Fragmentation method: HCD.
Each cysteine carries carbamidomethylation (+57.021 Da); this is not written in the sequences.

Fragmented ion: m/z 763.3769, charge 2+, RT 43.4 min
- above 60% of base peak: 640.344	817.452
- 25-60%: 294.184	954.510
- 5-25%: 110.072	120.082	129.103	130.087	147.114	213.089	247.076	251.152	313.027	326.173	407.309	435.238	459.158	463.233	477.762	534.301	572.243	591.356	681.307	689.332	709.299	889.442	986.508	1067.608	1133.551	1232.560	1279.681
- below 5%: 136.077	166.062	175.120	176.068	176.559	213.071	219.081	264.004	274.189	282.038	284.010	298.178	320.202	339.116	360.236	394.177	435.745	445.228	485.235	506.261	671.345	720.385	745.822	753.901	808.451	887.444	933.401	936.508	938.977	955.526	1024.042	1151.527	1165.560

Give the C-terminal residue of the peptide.
Residue: lysine (K).

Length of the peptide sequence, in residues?
13 residues in total.

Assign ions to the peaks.
110.072 (imm(H)) | 120.082 (imm(F)) | 129.103 (y1-H2O) | 130.087 (y1-NH3) | 147.114 (y1) | 213.089 (int DP) | 219.081 (a2) | 247.076 (b2) | 251.152 (int IH) | 294.184 (y2) | 298.178 (int PTV) | 326.173 (int PDI) | 459.158 (b4) | 463.233 (int PDIH) | 477.762 (y8(2+)) | 534.301 (y9(2+)) | 572.243 (b5) | 591.356 (y5) | 640.344 (y11(2+)) | 671.345 (int PEPTVF) | 681.307 (a6) | 689.332 (int PDIHPE) | 709.299 (b6) | 817.452 (y7) | 936.508 (y8-H2O) | 954.510 (y8) | 1067.608 (y9) | 1232.560 (b11) | 1279.681 (y11)

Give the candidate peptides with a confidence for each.
MDPDIHPEPTVFK, 0.99